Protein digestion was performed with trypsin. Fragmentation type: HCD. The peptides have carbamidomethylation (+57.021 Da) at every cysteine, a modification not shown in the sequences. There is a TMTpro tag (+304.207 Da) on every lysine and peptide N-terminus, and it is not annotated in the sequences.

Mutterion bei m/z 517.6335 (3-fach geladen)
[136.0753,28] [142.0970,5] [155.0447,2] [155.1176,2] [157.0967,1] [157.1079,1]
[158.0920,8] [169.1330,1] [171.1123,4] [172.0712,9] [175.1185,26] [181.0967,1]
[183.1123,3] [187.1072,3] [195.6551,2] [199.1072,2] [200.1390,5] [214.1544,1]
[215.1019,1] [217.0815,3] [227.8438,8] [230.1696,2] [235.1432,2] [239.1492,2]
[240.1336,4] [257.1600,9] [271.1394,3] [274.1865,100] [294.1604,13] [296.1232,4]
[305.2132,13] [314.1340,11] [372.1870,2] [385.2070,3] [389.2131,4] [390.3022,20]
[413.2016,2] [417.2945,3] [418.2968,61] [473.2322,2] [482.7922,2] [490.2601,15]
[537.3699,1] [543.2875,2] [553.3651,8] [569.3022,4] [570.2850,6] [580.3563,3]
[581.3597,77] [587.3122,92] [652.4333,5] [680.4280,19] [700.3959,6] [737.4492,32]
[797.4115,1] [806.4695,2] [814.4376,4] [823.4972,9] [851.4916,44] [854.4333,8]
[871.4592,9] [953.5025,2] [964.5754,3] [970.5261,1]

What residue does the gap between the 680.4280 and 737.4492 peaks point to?
The residue mass of glycine (G) is 57.0215, which matches the gap of 57.0212.

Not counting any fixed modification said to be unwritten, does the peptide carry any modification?
No modification to report.

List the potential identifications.
* IYVGNLPTDVR, probability 99%

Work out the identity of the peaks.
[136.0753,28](Imm-Y) [142.0970,5](unknown) [155.0447,2](unknown) [155.1176,2](unknown) [157.0967,1](internal VG) [157.1079,1](y1-H2O)
[158.0920,8](y1-NH3) [169.1330,1](unknown) [171.1123,4](internal PT-CO) [172.0712,9](internal GN) [175.1185,26](y1) [181.0967,1](internal PT-H2O)
[183.1123,3](unknown) [187.1072,3](internal DV-CO) [195.6551,2](unknown) [199.1072,2](internal PT) [200.1390,5](unknown) [214.1544,1](unknown)
[215.1019,1](internal DV) [217.0815,3](internal TD) [227.8438,8](unknown) [230.1696,2](unknown) [235.1432,2](unknown) [239.1492,2](unknown)
[240.1336,4](unknown) [257.1600,9](y2-NH3) [271.1394,3](internal VGN) [274.1865,100](y2) [294.1604,13](y5²⁺) [296.1232,4](internal PTD-H2O)
[305.2132,13](tag ion) [314.1340,11](internal PTD) [372.1870,2](y3-NH3) [385.2070,3](unknown) [389.2131,4](y3) [390.3022,20](a1)
[413.2016,2](internal PTDV) [417.2945,3](unknown) [418.2968,61](b1) [473.2322,2](y4-NH3) [482.7922,2](unknown) [490.2601,15](y4)
[537.3699,1](unknown) [543.2875,2](unknown) [553.3651,8](a2) [569.3022,4](y5-H2O) [570.2850,6](y5-NH3) [580.3563,3](unknown)
[581.3597,77](b2) [587.3122,92](y5) [652.4333,5](a3) [680.4280,19](b3) [700.3959,6](y6) [737.4492,32](b4)
[797.4115,1](y7-NH3) [806.4695,2](unknown) [814.4376,4](y7) [823.4972,9](a5) [851.4916,44](b5) [854.4333,8](y8-NH3)
[871.4592,9](y8) [953.5025,2](y9-NH3) [964.5754,3](b6) [970.5261,1](y9)

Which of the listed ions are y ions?
y1, y2, y3, y4, y5, y6, y7, y8 and y9.

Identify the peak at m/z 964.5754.
The ion at m/z 964.5754 is b6, corresponding to the first 6 residues (IYVGNL), charge 1+.